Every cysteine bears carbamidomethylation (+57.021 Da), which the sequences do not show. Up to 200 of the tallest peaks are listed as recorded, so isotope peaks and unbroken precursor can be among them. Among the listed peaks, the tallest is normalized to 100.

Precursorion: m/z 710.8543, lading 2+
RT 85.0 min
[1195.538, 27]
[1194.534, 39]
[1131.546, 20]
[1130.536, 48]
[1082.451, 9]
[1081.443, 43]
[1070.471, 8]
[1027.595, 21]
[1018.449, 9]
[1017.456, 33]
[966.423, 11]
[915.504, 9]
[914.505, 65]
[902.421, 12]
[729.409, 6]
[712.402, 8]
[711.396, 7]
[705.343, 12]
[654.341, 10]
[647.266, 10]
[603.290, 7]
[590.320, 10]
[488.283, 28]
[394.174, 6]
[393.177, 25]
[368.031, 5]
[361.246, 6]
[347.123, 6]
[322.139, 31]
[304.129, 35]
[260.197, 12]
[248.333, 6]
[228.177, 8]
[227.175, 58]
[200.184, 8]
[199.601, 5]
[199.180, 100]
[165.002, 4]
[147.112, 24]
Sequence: ILLDNM[Oxidation]DNDTLK (prob. 99%)
Modified residues: oxidation on M6; Precursor mass error: +1.8 ppm; Share of listed intensity explained: 61%; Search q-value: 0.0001; Protein match: Probable nicotinate-nucleotide pyrophosphorylase [carboxylating] (B9G79_05505, A0A1Z3N6E7); Residues: 207-218; Protein's organism: Bdellovibrio bacteriovorus
Labelled peaks: 147.112 is y1; 199.180 is a2; 200.184 is a2 isotope; 227.175 is b2; 228.177 is b2 isotope; 260.197 is y2; 361.246 is y3; 590.320 is y5; 705.343 is y6; 902.421 is y8-CH4SO; 966.423 is y8; 1017.456 is y9-CH4SO; 1081.443 is y9; 1082.451 is y9 isotope; 1130.536 is y10-CH4SO; 1131.546 is y10-CH4SO isotope; 1194.534 is y10; 1195.538 is y10 isotope
Probable co-eluting peptide: ASYAIGQQIGGNLK, 2+, precursor 710.38. Ions: 322.139 is b3; 393.177 is b4; 488.283 is y5; 914.505 is y9; 1027.595 is y10

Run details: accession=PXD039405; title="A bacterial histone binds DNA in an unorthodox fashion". Sample details: organism: Bdellovibrio bacteriovorus; material: cells; extract: whole cell extract; method: Q Exactive, HCD, 120 min gradient. Digestion protease: trypsin. The data were collected using HCD fragmentation.